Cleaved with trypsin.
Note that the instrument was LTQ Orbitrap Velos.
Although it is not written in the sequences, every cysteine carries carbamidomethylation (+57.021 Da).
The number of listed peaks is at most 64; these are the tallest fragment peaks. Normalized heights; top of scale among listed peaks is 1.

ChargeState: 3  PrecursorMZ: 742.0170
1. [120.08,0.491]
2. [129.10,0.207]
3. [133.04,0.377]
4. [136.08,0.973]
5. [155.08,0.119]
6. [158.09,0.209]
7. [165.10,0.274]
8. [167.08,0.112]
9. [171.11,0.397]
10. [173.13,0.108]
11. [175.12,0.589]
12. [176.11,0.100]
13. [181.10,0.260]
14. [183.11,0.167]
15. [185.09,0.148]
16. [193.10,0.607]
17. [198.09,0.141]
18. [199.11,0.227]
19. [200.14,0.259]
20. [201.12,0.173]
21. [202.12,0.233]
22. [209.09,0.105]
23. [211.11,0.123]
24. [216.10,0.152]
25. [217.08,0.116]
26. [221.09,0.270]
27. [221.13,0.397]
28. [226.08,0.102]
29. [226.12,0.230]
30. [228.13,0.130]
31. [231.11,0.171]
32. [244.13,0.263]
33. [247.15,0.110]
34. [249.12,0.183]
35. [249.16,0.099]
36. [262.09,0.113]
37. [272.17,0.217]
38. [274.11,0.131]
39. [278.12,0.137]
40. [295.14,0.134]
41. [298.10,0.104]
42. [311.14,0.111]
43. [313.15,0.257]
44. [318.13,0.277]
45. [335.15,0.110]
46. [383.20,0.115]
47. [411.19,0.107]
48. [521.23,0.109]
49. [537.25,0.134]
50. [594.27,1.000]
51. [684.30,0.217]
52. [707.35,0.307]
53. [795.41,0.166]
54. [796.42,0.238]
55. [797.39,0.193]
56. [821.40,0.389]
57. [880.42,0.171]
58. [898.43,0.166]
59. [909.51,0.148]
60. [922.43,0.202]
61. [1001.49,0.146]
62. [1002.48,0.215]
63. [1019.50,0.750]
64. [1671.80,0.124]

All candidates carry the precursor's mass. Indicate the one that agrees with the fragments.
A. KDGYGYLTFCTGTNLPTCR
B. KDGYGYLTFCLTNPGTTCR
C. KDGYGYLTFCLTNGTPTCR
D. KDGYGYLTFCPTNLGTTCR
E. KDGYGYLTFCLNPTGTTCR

Choose D, KDGYGYLTFCPTNLGTTCR. Matching b and y ions: 8 for A, 10 for B, 8 for C, 12 for D and 10 for E.

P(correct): 0.99
Interpreted peaks: y1+ 175.12 | y2+ 335.15 | y4+ 537.25 | y5+ 594.27 | y6+ 707.35 | y7+ 821.40 | y9+ 1019.50 | b2+ 244.13 | b5+ 521.23 | b6+ 684.30 | b7+ 797.39 | b8+ 898.43 | y1-NH3+ 158.09 | y2-NH3+ 318.13 | y9-H2O+ 1001.49 | y9-NH3+ 1002.48 | b2-H2O+ 226.12 | b8-H2O+ 880.42 | LG internal 171.11 | PT-H2O internal 181.10 | GY-CO internal 193.10 | TN-H2O internal 198.09 | PT internal 199.11 | NL-CO internal 200.14 | TN internal 216.10 | GY internal 221.09 | TF-CO internal 221.13 | NL internal 228.13 | TF-H2O internal 231.11 | TF internal 249.12 | TC internal 262.09 | GYG internal 278.12 | PTN-H2O internal 295.14 | PTN internal 313.15 | imm F 120.08 | imm C(cam) 133.04 | imm Y 136.08